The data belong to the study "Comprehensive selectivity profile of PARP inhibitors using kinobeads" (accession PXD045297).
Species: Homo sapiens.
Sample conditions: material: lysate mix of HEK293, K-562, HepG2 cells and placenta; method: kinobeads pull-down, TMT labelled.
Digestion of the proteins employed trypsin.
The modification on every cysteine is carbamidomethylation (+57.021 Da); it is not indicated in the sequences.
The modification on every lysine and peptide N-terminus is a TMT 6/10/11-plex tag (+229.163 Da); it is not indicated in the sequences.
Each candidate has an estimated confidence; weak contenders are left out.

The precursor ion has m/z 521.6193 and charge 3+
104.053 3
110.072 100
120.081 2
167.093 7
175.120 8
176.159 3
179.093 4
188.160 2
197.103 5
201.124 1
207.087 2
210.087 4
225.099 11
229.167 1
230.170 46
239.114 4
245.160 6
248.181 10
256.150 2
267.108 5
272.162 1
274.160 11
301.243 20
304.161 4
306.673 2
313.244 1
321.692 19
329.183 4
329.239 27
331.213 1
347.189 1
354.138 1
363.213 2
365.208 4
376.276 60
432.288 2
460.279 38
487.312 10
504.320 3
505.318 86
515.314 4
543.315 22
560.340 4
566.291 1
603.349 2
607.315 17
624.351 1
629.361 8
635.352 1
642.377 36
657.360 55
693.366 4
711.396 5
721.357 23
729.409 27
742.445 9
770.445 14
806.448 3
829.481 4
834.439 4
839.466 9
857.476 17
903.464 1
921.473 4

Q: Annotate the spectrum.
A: 376.276 = y1 | 505.318 = y2 | 642.377 = y3 | 321.692 = y3²⁺ | 729.409 = y4 | 365.208 = y4²⁺ | 329.239 = b1 | 460.279 = b2 | 607.315 = b3 | 721.357 = b4 | 834.439 = b5 | 921.473 = b6 | 487.312 = y2-H2O | 711.396 = y4-H2O | 543.315 = b3-CH4SO | 657.360 = b4-CH4SO | 770.445 = b5-CH4SO | 857.476 = b6-CH4SO | 903.464 = b6-H2O | 301.243 = a1 | 432.288 = a2 | 693.366 = a4 | 806.448 = a5 | 197.103 = internal SH-CO | 201.124 = internal LS | 207.087 = internal SH-H2O | 225.099 = internal SH | 239.114 = internal HE-CO | 267.108 = internal HE | 354.138 = internal SHE | 104.053 = imm(M) | 110.072 = imm(H) | 230.170 = intact tag

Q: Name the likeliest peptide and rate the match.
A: VMM(+15.99)NLSHEK, 0.99